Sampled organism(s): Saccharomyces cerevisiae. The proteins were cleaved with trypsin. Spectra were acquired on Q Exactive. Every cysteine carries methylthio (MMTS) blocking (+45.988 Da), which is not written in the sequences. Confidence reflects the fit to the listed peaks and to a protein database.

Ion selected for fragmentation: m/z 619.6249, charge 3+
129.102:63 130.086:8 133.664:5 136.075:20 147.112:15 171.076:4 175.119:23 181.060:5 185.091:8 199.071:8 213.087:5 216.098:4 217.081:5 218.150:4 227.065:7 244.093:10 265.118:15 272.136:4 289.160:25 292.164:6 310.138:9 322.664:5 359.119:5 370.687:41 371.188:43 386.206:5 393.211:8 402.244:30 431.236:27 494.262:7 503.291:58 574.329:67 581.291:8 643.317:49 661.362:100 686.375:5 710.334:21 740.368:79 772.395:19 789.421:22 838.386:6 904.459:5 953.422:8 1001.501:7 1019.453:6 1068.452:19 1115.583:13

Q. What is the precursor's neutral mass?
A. Mass (neutral) 1855.853 Da, computed as (m/z − 1.00728) × 3.

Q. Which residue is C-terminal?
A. Arginine, R.

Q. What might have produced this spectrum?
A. KYTTSEQDDQSATINR
Assignment confidence: very high, 99%

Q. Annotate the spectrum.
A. y1 (175.119), y2 (289.160), y3 (402.244), y4 (503.291), y5 (574.329), y6 (661.362), y7 (789.421), y8 (904.459), b2 (292.164), b3 (393.211), b4 (494.262), b5 (581.291), b6 (710.334), b7 (838.386), b8 (953.422), b9 (1068.452), y2-17 (272.136), y7-17 (772.395), y7-18(2+) (386.206), int(SE-18) (199.071), int(QS) (216.098), int(SE) (217.081), int(QD) (244.093), int(YT) (265.118), int(QDD) (359.119), immonium Y (136.075)

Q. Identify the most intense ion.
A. The signal at m/z 661.362 corresponds to y6, namely the last 6 residues (SATINR), charge 1+.

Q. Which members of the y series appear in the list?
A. y1, y2, y3, y4, y5, y6, y7 and y8.